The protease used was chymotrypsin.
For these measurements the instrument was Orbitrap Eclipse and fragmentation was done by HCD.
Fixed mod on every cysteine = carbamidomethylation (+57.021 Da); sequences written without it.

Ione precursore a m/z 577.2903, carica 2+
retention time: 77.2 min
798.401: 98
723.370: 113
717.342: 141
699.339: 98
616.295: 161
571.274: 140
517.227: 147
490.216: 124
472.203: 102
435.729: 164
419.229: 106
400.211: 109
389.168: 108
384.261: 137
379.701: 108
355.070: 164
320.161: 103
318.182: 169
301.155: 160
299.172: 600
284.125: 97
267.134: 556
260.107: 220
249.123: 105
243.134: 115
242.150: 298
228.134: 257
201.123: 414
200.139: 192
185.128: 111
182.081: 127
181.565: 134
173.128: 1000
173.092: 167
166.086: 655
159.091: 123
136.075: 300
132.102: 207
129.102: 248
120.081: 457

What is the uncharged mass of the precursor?
1152.566 Da, i.e. (m/z − 1.00728) × 2.

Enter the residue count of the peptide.
Residues: 11.

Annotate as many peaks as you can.
166.086 is y1, 267.134 is y2, 201.123 is b2, 490.216 is b5, 717.342 is b7, 249.123 is y2-H2O, 320.161 is y3-H2O, 419.229 is y4-H2O, 472.203 is b5-H2O, 571.274 is b6-H2O, 798.401 is b8-H2O, 173.128 is a2, 173.092 is int. AT, 200.139 is int. VQ-CO, 228.134 is int. VQ, 299.172 is int. QVA, 389.168 is int. SSDV, 120.081 is immonium F

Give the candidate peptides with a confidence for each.
SLSSDVQVATF - confident, 99%